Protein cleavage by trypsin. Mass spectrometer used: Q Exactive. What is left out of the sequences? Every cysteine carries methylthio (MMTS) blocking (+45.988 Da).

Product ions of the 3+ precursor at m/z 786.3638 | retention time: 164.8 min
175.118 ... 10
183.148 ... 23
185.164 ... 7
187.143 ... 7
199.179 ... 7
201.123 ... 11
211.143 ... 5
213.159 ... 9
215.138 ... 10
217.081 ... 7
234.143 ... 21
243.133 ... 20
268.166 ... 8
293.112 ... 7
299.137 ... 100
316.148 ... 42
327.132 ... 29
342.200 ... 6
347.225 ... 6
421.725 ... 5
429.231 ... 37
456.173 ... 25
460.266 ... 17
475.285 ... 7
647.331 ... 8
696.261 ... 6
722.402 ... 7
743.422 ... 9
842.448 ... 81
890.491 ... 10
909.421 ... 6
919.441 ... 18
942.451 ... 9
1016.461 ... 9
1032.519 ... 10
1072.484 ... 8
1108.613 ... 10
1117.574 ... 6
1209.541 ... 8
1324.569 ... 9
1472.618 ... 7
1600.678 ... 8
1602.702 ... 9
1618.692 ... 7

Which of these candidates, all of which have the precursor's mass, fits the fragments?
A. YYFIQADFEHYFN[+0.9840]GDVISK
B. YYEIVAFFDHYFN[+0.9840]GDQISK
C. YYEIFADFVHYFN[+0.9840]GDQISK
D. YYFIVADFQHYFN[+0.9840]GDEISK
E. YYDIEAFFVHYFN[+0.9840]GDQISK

Option B. Count the b and y ions that match: 4 for A, 11 for B, 9 for C, 5 for D and 8 for E.

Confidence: fairly confident, 95%
Ions assigned:
y(2): 234.14
y(3): 347.23
y(4): 475.29
y(6): 647.33
y(8): 909.42
y(9): 1072.48
y(10): 1209.54
y(11): 1324.57
y(13): 1618.69
b(2): 327.13
b(3): 456.17
y(13)-H2O: 1600.68
y(16)-H2O^2: 942.45
a(2): 299.14
int. EIV: 342.20